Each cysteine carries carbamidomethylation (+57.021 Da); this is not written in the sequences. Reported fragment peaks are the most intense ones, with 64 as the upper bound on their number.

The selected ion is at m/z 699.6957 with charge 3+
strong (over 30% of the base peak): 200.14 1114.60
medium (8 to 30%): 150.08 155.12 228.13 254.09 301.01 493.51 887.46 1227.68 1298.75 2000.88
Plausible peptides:
  NINADEAAALGAVYQAAHLGK, weak, 60%
  none of these, weak, 40%
Precursor neutral mass: 2096.065 Da
Matched peaks: 887.46 [y8]; 1114.60 [y11]; 1227.68 [y12]; 228.13 [b2]; 200.14 [a2]

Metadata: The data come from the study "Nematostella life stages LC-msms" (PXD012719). Source organism: Nematostella vectensis. The peptides result from digestion with trypsin. Instrument | Q Exactive. Note that fragments of known charge are reported as if singly charged.